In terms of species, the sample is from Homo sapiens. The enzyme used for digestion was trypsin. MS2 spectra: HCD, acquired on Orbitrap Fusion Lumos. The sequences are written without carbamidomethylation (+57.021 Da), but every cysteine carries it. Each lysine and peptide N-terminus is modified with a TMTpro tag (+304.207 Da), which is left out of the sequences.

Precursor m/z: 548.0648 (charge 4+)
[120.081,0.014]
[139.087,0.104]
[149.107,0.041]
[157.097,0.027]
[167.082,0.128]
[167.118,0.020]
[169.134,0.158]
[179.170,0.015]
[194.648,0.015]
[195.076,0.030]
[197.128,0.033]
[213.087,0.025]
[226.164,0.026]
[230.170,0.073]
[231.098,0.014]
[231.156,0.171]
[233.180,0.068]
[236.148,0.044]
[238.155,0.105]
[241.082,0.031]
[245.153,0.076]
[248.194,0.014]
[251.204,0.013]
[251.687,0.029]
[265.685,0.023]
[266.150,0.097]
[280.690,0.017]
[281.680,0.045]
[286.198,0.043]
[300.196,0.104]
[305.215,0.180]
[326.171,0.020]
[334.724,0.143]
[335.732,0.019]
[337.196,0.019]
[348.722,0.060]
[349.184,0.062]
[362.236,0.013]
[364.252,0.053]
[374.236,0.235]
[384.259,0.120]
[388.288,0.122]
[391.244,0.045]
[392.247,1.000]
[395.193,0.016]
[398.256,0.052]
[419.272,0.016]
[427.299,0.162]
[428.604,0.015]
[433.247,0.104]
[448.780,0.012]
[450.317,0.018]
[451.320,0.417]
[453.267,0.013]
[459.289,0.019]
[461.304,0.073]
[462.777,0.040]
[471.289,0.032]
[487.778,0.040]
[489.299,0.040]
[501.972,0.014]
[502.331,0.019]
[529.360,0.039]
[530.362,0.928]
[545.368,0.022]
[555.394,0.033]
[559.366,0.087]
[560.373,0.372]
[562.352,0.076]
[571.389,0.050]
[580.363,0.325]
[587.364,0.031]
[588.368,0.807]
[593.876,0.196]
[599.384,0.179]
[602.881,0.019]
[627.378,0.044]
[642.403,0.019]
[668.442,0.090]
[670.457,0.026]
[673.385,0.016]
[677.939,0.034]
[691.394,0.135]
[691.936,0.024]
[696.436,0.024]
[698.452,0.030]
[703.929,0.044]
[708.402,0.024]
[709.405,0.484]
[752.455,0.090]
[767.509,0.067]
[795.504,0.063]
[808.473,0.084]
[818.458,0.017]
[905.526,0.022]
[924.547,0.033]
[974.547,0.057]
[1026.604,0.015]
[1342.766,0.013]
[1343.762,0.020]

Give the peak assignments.
451.320: y1 +K
226.164: y1²⁺
580.363: y2 +E
709.405: y3 +E
808.473: y4 +V
905.526: y5 +P
453.267: y5²⁺
392.247: b1 +S
489.299: b2 +P
588.368: b3 +V
559.366: b5²⁺ +PK
691.394: b7²⁺ +S(+79.97)P
562.352: y2-H2O
281.680: y2-H2O²⁺
974.547: y6-H3PO4
487.778: y6-H3PO4²⁺
703.929: y7-H3PO4²⁺
752.455: y8-H3PO4²⁺
471.289: b2-H2O
593.876: b6-H3PO4²⁺
642.403: b7-H3PO4²⁺
691.936: b8-H3PO4²⁺
364.252: a1
461.304: a2
560.373: a3
169.134: int. PV-CO
197.128: int. PV
326.171: int. PVE
530.362: int. PK
305.215: tag ion

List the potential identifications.
SPVPKS(+79.97)PVEEK
Assignment confidence: confident
Could also be: n/a

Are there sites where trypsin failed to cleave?
Yes, 1; the enzyme did not cut after K5.

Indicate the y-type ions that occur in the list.
y1, y2, y3, y4 and y5.

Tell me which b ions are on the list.
b1, b2, b3, b5 and b7.